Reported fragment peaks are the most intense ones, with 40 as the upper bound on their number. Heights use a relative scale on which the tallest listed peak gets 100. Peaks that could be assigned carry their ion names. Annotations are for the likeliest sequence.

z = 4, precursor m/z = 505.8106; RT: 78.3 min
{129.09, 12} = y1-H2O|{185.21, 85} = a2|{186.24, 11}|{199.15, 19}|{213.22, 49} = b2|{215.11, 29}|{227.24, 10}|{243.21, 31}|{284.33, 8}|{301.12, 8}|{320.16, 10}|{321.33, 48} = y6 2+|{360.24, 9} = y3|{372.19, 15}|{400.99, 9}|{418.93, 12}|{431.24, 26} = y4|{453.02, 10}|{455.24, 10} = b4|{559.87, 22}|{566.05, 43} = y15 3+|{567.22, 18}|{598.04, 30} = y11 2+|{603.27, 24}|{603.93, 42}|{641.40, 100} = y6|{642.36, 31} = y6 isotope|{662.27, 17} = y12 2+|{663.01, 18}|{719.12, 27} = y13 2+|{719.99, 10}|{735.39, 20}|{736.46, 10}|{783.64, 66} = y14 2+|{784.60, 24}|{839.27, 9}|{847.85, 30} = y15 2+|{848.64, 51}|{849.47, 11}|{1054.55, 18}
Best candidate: VLLEELEALKQLPLAGRK [99%]
Molecular formula: C92H162N24O26; Explained intensity: 56%; Bond coverage: 9 of 17; From protein: A-kinase anchor protein 9 (Akap9, Q70FJ1); Position in protein: 1616-1633; Species: Mus musculus; Precursor neutral mass: 2019.213 Da; Stretches of unproven order: V1-L2, A8-L12, P13-L14, G16-K18

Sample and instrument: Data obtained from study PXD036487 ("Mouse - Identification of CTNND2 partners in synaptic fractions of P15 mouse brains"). Organism of origin: Mus musculus. Sample details: strain: Swiss; material: brain synaptic membrane fraction; time: postnatal day 15. Cleaved with trypsin. Instrument: Orbitrap Fusion (fragmentation by HCD). MS2 resolution: low (0.5 m/z tolerance).